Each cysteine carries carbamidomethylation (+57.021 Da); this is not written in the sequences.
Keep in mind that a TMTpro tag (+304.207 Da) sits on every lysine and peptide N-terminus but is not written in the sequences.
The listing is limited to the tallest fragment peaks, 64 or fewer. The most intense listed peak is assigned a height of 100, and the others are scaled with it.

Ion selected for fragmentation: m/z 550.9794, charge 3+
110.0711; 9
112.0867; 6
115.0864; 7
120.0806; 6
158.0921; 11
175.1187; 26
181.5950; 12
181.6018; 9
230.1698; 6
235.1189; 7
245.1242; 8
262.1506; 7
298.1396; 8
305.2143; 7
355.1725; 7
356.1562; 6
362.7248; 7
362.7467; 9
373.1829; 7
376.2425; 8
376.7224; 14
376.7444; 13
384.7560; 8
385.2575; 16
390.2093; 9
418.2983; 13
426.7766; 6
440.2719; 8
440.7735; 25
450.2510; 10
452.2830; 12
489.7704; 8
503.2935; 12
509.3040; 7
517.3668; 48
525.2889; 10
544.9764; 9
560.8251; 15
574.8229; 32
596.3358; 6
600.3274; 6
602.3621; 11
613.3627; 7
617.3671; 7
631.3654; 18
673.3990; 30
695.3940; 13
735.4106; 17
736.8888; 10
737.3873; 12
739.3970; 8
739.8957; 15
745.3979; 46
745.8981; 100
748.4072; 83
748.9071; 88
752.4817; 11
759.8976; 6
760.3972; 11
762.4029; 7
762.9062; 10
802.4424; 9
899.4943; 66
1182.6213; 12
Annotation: 175.1187 = y1; 262.1506 = y2; 390.2093 = y3; 503.2935 = y4; 602.3621 = y5; 673.3990 = y6; 802.4424 = y7; 899.4943 = y8; 450.2510 = y8(2+); 600.3274 = y11(2+); 452.2830 = b1; 509.3040 = b2; 596.3358 = b3; 376.7224 = b4(2+); 489.7704 = b6(2+); 525.2889 = b7(2+); 574.8229 = b8(2+); 631.3654 = b9(2+); 695.3940 = b10(2+); 158.0921 = y1-NH3; 245.1242 = y2-NH3; 373.1829 = y3-NH3; 1182.6213 = y11-NH3; 735.4106 = b4-NH3; 544.9764 = p-H2O(3+); 298.1396 = int. PEA; 112.0867 = R-NH3 immonium; 120.0806 = F immonium; 305.2143 = whole tag
Top candidate: FGSRPEAVIQSR
Match probability: 99%
Chemical formula: C66[13C]7H120N20[15N]2O21; Theoretical neutral mass: 1649.9174 Da; Backbone bonds with an ion: 11 of 11; From protein: LIM domain and actin-binding protein 1 (Lima1, Q9ERG0); Residues: 130-141; Protein's organism: Mus musculus; Neutral mass: 1649.916 Da; Stretches of unproven order: none

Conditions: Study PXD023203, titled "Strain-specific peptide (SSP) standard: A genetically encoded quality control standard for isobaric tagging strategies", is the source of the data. Derived from Mus musculus. The sample: material: liver; mixed channels: liver from 8 mouse strains (129S1/SvImJ, A/J, C57BL/6J, CAST/EiJ, NOD/ShiLtJ, NZO/HlLtJ, PWK/PhJ, WSB/EiJ). Protein digestion was performed with trypsin. Spectra were acquired by HCD fragmentation; the instrument was Orbitrap Eclipse.